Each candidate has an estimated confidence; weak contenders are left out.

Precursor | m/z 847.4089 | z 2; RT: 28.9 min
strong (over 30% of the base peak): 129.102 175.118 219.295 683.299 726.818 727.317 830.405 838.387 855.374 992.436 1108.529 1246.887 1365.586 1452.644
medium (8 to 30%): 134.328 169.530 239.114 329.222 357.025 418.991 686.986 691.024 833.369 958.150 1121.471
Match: KISPFEHQTYC(+57.02)QR (firm)
Mods: carbamidomethylation on C11; Chemical formula: C74H112N22O22S; Monoisotopic mass: 1692.8042 Da; Share of listed intensity explained: 45%; Order taken from the database: K1-I2, P4-F5, T9-Q12
Peak identities: 175.118 is y1, 727.317 is y5, 855.374 is y6, 992.436 is y7, 1121.471 is y8, 1365.586 is y10, 683.299 is y10^2, 1452.644 is y11, 726.818 is y11^2, 329.222 is b3

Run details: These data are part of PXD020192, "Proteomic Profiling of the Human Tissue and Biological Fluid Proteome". The sample under study is from Homo sapiens. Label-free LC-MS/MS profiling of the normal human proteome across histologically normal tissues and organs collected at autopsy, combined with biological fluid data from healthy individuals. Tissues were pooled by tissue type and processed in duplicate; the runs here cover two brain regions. Digested with trypsin. MS2 spectra: HCD, acquired on Q Exactive HF.